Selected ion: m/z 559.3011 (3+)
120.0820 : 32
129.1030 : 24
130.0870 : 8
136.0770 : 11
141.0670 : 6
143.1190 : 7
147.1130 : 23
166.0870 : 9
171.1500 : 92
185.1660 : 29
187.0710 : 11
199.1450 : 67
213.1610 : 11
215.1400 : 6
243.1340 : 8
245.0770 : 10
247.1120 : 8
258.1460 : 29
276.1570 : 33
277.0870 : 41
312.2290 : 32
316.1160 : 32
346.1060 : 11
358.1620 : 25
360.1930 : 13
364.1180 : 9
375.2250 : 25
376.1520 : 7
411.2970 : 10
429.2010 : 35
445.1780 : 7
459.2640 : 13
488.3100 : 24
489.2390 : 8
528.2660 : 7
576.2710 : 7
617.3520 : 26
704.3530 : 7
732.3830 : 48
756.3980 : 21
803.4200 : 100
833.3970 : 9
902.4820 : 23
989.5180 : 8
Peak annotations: y1-18 129.1030 | y1-17 130.0870 | y1 147.1130 | a2 171.1500 | int(VL-28) 185.1660 | int(AD) 187.0710 | b2 199.1450 | int(VL) 213.1610 | int(EL-28) 215.1400 | int(EL) 243.1340 | int(DE) 245.0770 | int(VM(+15.99)) 247.1120 | y2-18 258.1460 | y2 276.1570 | int(M(+15.99)E) 277.0870 | b3 312.2290 | int(ADE) 316.1160 | int(M(+15.99)ES-18) 346.1060 | int(DEL) 358.1620 | int(M(+15.99)ES) 364.1180 | y3 375.2250 | int(VM(+15.99)E) 376.1520 | b4 411.2970 | int(ADEL) 429.2010 | int(VLVM(+15.99)) 459.2640 | y4 488.3100 | int(LVM(+15.99)E) 489.2390 | y5 617.3520 | y6 732.3830 | b7-18 756.3980 | y7 803.4200 | y8 902.4820 | y9 989.5180
Best match: VVLVM(+15.99)ESVADELVEK 99%
Mods: oxidation on M5 | Molecular formula: C73H126N16O26S | Share of listed intensity explained: 88% | Bond coverage: 12 of 14 | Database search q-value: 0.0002 | Neutral mass: 1674.881 Da | Order not shown by the fragments: M5-E6

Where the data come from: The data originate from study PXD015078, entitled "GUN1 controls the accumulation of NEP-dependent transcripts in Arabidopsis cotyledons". Sample origin: Arabidopsis thaliana. Sample details: strain: Col-0; genotype: wild type; material: seedlings (cotyledons); treatment: none (no lincomycin); time: 6 days after sowing; extract: soluble protein fraction. Proteins were digested with trypsin. For these measurements the instrument was Q Exactive.